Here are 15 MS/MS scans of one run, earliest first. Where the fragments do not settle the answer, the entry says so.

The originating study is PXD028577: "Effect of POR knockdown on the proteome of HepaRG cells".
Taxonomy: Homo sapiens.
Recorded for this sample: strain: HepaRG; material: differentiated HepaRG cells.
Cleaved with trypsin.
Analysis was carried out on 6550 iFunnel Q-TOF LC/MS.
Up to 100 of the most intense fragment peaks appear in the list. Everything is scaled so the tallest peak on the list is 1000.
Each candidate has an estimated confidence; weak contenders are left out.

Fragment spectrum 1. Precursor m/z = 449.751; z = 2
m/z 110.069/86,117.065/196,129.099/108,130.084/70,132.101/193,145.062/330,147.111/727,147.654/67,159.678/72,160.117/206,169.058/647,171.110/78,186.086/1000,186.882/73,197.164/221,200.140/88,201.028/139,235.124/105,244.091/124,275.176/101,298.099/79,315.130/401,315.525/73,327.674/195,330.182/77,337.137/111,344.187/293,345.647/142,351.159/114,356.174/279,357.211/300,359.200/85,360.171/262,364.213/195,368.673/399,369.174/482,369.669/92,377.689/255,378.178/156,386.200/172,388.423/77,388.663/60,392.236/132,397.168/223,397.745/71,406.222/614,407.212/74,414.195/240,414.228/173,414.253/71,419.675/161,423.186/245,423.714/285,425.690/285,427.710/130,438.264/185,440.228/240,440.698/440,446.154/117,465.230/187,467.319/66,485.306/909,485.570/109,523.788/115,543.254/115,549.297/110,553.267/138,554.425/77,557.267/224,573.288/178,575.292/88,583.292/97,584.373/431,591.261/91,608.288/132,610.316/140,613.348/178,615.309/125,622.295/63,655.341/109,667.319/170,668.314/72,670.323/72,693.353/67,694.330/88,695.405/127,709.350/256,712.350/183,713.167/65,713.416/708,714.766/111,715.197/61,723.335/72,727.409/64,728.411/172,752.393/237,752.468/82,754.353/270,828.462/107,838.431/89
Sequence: ANEVPIQK
Match probability: 0.99
Ion assignments: 147.111 (y1), 485.306 (y4), 584.373 (y5), 713.416 (y6), 357.211 (y6^2+), 414.228 (y7^2+), 186.086 (b2), 315.130 (b3), 414.195 (b4), 752.393 (b7), 130.084 (y1-17), 695.405 (y6-18), 169.058 (b2-17), 298.099 (b3-17), 397.168 (b4-17), 386.200 (a4)

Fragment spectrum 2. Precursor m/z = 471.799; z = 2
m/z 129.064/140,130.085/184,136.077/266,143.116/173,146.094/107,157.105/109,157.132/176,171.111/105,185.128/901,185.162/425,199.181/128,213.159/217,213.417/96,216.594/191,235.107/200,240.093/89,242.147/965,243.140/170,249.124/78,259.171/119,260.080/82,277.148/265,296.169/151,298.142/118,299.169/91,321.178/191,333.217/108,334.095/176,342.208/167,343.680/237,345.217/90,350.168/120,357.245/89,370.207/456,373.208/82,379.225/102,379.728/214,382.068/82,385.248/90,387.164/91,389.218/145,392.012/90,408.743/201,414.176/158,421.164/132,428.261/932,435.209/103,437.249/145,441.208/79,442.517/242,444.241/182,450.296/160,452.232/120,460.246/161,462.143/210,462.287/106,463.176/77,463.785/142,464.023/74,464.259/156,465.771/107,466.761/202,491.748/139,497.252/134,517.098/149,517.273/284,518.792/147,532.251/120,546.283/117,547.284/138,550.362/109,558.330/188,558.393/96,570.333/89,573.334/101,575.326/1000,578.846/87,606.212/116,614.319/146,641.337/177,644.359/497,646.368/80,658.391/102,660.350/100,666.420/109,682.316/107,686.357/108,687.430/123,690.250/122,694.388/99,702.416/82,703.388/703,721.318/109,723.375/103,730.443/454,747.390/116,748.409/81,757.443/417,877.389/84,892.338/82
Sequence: no reliable match

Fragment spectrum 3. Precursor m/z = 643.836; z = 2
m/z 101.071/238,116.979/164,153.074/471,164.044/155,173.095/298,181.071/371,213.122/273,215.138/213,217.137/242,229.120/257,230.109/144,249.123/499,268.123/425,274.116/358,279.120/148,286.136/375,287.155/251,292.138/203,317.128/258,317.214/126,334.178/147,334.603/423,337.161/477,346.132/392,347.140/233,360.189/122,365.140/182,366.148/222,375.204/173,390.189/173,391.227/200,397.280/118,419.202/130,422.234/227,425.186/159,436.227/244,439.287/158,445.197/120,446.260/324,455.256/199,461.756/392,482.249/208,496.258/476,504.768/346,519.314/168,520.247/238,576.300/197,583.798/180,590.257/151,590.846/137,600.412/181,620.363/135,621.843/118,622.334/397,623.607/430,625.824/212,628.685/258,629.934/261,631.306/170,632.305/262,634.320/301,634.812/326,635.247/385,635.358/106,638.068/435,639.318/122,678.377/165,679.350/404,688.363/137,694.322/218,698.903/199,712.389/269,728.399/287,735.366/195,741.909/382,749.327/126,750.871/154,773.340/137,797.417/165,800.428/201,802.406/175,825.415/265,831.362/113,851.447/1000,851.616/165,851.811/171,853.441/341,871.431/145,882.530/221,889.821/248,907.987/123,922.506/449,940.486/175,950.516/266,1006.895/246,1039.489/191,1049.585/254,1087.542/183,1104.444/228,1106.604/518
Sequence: [Carbamyl]-HGVVPLATYMR
Match probability: 0.40
Ion assignments: 851.447 (y7), 950.516 (y8), 1049.585 (y9), 1106.604 (y10), 181.071 (b1), 337.161 (b3), 436.227 (b4), 800.428 (b8-18), 482.249 (b9-18^2+), 153.074 (a1)

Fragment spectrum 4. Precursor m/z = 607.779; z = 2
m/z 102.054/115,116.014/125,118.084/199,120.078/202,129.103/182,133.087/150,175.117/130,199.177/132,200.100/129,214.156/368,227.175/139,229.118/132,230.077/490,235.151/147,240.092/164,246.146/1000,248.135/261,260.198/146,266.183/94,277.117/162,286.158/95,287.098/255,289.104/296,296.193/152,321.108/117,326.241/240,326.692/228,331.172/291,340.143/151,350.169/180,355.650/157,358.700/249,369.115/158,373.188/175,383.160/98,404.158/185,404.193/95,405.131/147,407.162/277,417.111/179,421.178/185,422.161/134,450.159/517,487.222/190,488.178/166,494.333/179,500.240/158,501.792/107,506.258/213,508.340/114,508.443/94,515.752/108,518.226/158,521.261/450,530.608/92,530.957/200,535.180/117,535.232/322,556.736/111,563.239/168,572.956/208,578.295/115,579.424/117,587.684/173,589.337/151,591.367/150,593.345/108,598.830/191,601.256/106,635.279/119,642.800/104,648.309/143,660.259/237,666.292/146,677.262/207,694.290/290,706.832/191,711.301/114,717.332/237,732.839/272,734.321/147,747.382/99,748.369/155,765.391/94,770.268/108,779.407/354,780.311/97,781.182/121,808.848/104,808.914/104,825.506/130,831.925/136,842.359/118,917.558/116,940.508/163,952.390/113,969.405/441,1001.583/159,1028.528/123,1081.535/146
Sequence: NDGYLMFQQV
Match probability: 0.99
Ion assignments: 118.084 (y1), 246.146 (y2), 521.261 (y4), 765.391 (y6), 230.077 (b2), 287.098 (b3), 450.159 (b4), 563.239 (b5), 694.290 (b6), 969.405 (b8), 229.118 (y2-17), 635.279 (y5-17), 748.369 (y6-17), 677.262 (b6-17), 952.390 (b8-17), 422.161 (a4), 404.193 (int. FQQ), 535.232 (int. MFQQ), 120.078 (imm F)

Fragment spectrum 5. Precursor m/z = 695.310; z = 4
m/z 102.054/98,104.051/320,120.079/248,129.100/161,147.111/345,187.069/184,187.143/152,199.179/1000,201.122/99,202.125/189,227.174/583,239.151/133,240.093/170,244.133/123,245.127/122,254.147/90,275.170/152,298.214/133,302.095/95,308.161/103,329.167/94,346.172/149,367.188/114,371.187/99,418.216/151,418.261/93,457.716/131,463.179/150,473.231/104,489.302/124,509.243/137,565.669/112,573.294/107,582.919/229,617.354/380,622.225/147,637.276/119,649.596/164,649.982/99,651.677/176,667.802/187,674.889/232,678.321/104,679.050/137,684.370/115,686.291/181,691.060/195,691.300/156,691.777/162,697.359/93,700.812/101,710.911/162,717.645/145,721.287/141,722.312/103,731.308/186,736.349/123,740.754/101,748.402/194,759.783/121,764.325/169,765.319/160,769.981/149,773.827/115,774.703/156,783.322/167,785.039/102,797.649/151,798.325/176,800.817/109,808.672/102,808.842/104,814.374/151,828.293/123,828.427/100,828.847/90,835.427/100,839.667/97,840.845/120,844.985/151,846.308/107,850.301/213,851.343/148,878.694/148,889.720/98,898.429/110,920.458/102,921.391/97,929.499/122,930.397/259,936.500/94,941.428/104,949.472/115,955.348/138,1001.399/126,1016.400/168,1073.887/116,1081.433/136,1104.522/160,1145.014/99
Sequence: LLEDGEDFNLGDALDSSNSMQTIQK with a potassium ion in place of a proton (+37.956 Da); the site is not settled
Match probability: 0.40
Ion assignments: 147.111 (y1), 275.170 (y2), 489.302 (y4), 617.354 (y5), 748.402 (y6), 835.427 (y7), 418.216 (y7^2+), 949.472 (y8), 930.397 (y17^2+), 227.174 (b2), 129.100 (y1-18), 667.802 (y12-17^2+), 921.391 (y17-18^2+), 1016.400 (b9-17), 199.179 (a2), 691.060 (parent-17^4+), 302.095 (int. EDG), 102.054 (imm E), 104.051 (imm M), 120.079 (imm F)

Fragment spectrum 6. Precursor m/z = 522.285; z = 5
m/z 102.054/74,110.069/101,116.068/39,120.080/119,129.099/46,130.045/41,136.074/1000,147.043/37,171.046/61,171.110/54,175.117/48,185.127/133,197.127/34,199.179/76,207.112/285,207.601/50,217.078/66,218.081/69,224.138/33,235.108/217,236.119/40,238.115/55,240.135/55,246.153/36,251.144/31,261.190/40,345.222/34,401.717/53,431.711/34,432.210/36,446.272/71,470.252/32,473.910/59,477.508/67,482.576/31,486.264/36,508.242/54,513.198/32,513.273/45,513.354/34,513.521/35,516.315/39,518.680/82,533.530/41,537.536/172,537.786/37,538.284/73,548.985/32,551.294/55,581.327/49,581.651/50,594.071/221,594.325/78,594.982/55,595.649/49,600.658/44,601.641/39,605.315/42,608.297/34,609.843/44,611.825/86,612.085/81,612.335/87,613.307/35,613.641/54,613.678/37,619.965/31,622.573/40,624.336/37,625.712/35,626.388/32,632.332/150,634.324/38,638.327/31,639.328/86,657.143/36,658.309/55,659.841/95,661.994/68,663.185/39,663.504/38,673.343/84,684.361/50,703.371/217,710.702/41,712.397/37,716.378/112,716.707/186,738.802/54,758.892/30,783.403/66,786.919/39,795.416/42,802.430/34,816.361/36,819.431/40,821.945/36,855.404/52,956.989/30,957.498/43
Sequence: YALLPHLYTLFHQAHVAGETVAR
Match probability: 0.90
Ion assignments: 175.117 (y1), 246.153 (y2), 345.222 (y3), 446.272 (y4), 632.332 (y6), 703.371 (y7), 802.430 (y8), 401.717 (y8^2+), 470.252 (y9^2+), 638.327 (y12^2+), 956.989 (y17^2+), 716.378 (y19^3+), 235.108 (b2), 486.264 (b8^2+), 207.112 (a2), 518.680 (parent-18^5+), 102.054 (imm E), 110.069 (imm H), 120.080 (imm F), 136.074 (imm Y), 716.707 (y19^3+ 13C), 957.498 (y17^2+ 13C)

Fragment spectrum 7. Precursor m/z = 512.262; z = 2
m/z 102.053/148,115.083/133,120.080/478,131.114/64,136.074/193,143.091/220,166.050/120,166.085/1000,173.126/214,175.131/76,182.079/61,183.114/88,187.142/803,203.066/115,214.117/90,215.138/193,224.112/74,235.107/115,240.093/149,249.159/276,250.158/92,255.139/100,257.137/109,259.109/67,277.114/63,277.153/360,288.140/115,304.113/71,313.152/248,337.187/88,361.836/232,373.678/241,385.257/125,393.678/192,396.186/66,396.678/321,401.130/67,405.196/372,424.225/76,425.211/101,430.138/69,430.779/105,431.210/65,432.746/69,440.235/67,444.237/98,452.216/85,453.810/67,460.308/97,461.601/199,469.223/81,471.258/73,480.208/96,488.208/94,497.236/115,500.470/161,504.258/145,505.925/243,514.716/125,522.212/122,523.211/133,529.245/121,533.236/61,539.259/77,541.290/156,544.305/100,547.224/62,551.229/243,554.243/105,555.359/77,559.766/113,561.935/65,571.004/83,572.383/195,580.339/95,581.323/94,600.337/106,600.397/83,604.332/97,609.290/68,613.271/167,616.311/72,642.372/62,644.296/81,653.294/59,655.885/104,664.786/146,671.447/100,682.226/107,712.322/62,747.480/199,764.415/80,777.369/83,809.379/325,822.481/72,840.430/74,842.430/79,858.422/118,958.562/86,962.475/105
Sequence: TIPIDGNFF
Match probability: 0.95
Ion assignments: 166.085 (y1), 313.152 (y2), 712.322 (y6), 809.379 (y7), 215.138 (b2), 858.422 (b8), 840.430 (b8-18), 187.142 (a2), 644.296 (int. PIDGNF), 120.080 (imm F)

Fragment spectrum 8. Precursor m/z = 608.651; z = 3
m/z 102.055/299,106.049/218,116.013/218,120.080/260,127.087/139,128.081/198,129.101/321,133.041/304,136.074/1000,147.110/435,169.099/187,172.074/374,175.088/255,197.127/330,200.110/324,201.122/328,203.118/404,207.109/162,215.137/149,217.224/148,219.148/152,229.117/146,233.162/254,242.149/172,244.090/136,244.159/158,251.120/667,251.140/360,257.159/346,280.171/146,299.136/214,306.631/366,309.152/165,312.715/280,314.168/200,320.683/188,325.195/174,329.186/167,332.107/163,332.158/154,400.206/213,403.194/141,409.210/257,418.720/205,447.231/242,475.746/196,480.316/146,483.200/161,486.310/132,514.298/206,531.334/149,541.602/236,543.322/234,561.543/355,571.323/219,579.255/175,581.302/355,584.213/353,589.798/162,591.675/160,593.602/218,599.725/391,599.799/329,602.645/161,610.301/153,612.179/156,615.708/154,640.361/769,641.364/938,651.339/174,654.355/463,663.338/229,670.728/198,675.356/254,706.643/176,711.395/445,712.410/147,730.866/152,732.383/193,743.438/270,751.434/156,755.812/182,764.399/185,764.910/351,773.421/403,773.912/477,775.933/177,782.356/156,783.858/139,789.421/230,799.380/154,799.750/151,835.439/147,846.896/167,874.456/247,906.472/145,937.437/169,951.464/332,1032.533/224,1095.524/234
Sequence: FMPVLGFGTYAPAEVPK
Match probability: 0.99
Ion assignments: 147.110 (y1), 244.159 (y2), 543.322 (y5), 640.361 (y6), 320.683 (y6^2+), 711.395 (y7), 874.456 (y8), 1032.533 (y10), 675.356 (y13^2+), 773.421 (y15^2+), 129.101 (y1-18), 581.302 (y11-18^2+), 610.301 (y12-17^2+), 764.399 (y15-18^2+), 764.910 (y15-17^2+), 1095.524 (b10-18), 251.120 (a2), 602.645 (parent-18^3+), 332.158 (int. YAP), 403.194 (int. YAPA), 514.298 (int. PVLGF), 571.323 (int. PVLGFG), 102.055 (imm E), 120.080 (imm F), 136.074 (imm Y)

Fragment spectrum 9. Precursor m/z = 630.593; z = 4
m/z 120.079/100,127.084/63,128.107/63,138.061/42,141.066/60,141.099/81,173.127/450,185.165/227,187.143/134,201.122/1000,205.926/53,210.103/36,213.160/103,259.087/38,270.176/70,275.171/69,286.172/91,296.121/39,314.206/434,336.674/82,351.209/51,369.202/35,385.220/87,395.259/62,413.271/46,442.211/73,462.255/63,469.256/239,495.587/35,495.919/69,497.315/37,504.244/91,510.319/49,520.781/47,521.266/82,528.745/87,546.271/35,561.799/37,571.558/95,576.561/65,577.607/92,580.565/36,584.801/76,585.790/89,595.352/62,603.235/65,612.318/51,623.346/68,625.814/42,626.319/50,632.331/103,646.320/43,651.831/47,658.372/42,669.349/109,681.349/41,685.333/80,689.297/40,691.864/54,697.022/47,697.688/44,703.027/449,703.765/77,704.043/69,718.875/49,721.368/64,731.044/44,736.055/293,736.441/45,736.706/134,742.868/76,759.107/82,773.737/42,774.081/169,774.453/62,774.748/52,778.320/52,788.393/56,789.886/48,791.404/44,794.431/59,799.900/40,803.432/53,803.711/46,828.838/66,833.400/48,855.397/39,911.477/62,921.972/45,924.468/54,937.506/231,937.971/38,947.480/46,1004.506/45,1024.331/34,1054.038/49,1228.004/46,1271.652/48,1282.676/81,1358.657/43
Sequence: SLLVTLASHLPSDFTPAVHASLDK
Match probability: 0.75
Ion assignments: 462.255 (y4), 385.220 (y7^2+), 937.506 (y9), 469.256 (y9^2+), 742.868 (y14^2+), 495.587 (y14^3+), 669.349 (y19^3+), 1054.038 (y20^2+), 703.027 (y20^3+), 736.055 (y21^3+), 773.737 (y22^3+), 580.565 (y22^4+), 201.122 (b2), 314.206 (b3), 413.271 (b4), 584.801 (y11-17^2+), 685.333 (y13-18^2+), 937.971 (y18-18^2+), 395.259 (b4-18), 173.127 (a2), 185.165 (int. LV-28), 213.160 (int. LV), 120.079 (imm F)

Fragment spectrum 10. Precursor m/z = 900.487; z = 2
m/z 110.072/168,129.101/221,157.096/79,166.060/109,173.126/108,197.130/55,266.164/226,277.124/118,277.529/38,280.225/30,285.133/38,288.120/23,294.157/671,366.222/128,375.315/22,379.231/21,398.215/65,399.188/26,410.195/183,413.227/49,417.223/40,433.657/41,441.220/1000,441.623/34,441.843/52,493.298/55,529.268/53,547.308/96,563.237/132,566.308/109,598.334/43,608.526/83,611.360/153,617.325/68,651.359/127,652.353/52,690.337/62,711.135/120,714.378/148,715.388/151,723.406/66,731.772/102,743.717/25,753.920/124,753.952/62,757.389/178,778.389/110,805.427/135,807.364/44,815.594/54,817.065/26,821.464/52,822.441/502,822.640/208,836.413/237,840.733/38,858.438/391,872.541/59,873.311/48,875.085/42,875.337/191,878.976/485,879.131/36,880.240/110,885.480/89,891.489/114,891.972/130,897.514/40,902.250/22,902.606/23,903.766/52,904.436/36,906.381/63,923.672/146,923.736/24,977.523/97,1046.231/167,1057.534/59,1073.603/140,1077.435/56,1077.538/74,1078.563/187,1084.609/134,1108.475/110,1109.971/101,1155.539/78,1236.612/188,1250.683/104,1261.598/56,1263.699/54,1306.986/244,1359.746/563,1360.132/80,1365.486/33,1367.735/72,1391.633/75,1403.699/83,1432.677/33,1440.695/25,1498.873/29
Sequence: [Carbamyl]-IHFPLATYAPVISAEK
Match probability: 0.85
Ion assignments: 547.308 (y5), 977.523 (y9), 1078.563 (y10), 1359.746 (y13), 753.920 (y14^2+), 822.441 (y15^2+), 157.096 (b1), 294.157 (b2), 441.220 (b3), 651.359 (b5), 1057.534 (b9), 529.268 (b9^2+), 566.308 (y11-18^2+), 805.427 (b7-18), 129.101 (a1), 266.164 (a2), 413.227 (a3), 891.489 (parent-18^2+), 891.972 (parent-17^2+), 288.120 (int. SAE), 617.325 (int. PLATYA), 110.072 (imm H)

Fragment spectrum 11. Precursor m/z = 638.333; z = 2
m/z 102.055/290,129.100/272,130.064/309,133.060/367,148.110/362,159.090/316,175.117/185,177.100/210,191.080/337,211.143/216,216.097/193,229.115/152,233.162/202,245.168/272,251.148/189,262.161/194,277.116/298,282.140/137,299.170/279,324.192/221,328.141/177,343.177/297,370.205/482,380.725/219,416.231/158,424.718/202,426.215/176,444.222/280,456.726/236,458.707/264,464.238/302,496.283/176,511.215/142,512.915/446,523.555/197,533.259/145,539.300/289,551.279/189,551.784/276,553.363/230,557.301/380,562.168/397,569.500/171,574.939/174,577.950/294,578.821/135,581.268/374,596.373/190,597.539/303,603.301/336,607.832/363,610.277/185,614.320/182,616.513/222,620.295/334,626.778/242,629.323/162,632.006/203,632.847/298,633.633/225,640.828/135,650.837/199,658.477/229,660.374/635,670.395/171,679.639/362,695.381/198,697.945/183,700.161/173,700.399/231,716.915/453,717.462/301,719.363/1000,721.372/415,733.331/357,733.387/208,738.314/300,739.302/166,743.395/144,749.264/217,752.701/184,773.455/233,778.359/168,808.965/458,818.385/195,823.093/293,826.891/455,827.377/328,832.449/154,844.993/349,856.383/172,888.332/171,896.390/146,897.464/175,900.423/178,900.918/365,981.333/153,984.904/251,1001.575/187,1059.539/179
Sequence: [Carbamyl]-LWTLVSEQTR
Match probability: 0.85
Ion assignments: 175.117 (y1), 533.259 (y4), 620.295 (y5), 719.363 (y6), 832.449 (y7), 343.177 (b2), 444.222 (b3), 557.301 (b4), 743.395 (b6), 551.279 (y9-18^2+), 551.784 (y9-17^2+), 426.215 (b3-18), 539.300 (b4-18), 129.100 (a1), 416.231 (a3), 629.323 (parent-18^2+), 102.055 (imm E), 159.090 (imm W)

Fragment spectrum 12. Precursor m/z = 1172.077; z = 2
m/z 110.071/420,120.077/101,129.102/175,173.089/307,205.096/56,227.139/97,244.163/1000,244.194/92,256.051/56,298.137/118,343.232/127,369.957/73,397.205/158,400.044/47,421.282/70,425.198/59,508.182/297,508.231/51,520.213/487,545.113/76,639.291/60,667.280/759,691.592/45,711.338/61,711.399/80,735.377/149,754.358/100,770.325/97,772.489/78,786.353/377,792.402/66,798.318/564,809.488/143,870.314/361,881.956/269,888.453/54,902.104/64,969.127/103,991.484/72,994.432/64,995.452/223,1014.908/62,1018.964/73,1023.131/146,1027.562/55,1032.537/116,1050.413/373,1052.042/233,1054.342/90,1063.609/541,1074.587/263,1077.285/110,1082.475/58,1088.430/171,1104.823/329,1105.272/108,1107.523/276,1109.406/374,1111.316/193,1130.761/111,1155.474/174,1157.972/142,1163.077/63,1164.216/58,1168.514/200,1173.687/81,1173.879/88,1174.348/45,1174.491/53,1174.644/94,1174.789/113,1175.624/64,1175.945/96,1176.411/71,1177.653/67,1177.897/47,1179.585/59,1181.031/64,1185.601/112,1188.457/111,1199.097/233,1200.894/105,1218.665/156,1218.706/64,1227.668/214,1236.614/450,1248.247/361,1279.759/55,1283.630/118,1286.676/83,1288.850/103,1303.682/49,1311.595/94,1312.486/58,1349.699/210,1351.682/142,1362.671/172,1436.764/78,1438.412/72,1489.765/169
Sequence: LN[Ammonia-loss]DGHFMPVLGFGTYAPAEVPK
Match probability: 0.35
Ion assignments: 244.163 (y2), 343.232 (y3), 711.399 (y7), 1032.537 (y10), 1179.585 (y11), 1236.614 (y12), 1349.699 (y13), 520.213 (b5), 667.280 (b6), 798.318 (b7), 994.432 (b9), 1107.523 (b10), 1311.595 (b12), 129.102 (y1-18), 227.139 (y2-17), 298.137 (a3), 770.325 (a7), 1163.077 (parent-18^2+), 397.205 (int. PAEV), 110.071 (imm H)

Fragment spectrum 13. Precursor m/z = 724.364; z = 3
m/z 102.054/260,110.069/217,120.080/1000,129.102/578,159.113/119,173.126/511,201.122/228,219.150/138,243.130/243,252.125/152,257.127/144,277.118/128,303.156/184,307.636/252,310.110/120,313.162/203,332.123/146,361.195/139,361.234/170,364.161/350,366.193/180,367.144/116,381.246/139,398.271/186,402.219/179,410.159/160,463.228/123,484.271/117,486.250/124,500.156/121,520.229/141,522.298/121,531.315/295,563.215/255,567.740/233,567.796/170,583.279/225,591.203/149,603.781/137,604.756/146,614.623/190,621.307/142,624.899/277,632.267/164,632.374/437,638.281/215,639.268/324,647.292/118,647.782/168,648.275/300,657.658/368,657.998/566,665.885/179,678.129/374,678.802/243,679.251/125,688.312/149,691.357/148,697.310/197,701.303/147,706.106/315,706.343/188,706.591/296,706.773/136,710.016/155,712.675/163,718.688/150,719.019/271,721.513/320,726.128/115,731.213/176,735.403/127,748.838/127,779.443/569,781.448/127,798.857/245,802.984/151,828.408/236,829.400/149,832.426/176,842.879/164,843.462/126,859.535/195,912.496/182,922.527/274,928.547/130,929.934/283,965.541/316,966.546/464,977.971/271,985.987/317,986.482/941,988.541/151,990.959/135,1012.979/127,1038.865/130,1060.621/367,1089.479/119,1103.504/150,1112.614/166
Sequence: TVIGDHGDELFSVFGAPFLK plus a sodium ion in place of a proton (+21.982 Da), site not determined
Match probability: 0.40
Ion assignments: 632.374 (y6), 779.443 (y7), 965.541 (y9), 1112.614 (y10), 985.987 (y18^2+), 657.658 (y18^3+), 201.122 (b2), 486.250 (b5), 603.781 (b11^2+), 647.292 (b12^2+), 798.857 (b15^2+), 1012.979 (b19^2+), 129.102 (y1-18), 303.156 (b6-18^2+), 638.281 (b12-18^2+), 173.126 (a2), 718.688 (parent-17^3+), 102.054 (imm E), 110.069 (imm H), 120.080 (imm F), 657.998 (y18^3+ 13C), 719.019 (parent-17^3+ 13C)

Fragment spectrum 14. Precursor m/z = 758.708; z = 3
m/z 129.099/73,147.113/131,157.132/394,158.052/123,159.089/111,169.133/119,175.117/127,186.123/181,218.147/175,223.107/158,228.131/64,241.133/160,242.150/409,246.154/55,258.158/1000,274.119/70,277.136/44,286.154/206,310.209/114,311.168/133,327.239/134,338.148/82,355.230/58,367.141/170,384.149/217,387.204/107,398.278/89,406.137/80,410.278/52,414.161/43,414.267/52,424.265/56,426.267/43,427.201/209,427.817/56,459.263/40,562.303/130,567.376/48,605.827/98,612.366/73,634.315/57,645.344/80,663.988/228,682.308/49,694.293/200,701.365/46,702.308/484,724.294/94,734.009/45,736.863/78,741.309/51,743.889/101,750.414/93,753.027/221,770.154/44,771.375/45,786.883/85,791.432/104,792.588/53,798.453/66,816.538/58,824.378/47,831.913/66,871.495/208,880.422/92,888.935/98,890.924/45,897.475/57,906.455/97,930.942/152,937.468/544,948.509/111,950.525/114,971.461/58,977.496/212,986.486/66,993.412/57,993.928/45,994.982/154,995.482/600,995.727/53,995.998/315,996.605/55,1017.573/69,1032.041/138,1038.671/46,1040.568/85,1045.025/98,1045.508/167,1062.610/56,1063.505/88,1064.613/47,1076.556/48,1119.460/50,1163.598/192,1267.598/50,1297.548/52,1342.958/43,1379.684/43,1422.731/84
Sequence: WVDPNSPVLLEDPVLC[Carbamidomethyl]ALAK, carrying a calcium ion in place of two protons (+37.947 Da) at an undetermined site
Match probability: 0.40
Ion assignments: 147.113 (y1), 218.147 (y2), 562.303 (y5), 871.495 (y8), 1379.684 (y12), 831.913 (y15^2+), 888.935 (y16^2+), 937.468 (y17^2+), 994.982 (y18^2+), 286.154 (b2), 880.422 (y16-17^2+), 986.486 (y18-17^2+), 258.158 (a2), 753.027 (parent-17^3+), 310.209 (int. PVL), 414.161 (int. DPNS), 159.089 (imm W)

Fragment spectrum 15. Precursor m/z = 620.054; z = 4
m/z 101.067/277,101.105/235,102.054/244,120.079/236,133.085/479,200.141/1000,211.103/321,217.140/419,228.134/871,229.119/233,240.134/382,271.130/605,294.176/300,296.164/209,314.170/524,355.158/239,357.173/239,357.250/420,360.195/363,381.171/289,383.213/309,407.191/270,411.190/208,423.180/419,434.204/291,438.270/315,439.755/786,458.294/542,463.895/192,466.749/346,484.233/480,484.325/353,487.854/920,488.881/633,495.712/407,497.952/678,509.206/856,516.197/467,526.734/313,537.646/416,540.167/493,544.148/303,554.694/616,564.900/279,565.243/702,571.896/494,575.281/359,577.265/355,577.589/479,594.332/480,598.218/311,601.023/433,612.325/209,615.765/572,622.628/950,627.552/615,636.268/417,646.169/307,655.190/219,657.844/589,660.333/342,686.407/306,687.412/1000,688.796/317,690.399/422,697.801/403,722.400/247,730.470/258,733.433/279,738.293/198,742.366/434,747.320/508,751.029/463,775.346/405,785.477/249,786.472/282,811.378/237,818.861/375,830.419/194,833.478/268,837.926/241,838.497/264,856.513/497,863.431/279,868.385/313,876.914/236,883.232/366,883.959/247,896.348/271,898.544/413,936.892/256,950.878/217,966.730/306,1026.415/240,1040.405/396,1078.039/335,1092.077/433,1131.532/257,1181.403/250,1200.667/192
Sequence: NLEALALDLM[Oxidation]EPEQAVDLTLPK with a calcium ion in place of two protons (+37.947 Da); the site is not settled
Match probability: 0.40
Ion assignments: 357.250 (y3), 458.294 (y4), 686.407 (y6), 785.477 (y7), 856.513 (y8), 876.914 (y15^2+), 228.134 (b2), 357.173 (b3), 612.325 (b6), 838.497 (y8-18), 868.385 (y15-17^2+), 411.190 (b4-17), 594.332 (b6-18), 200.141 (a2), 102.054 (imm E)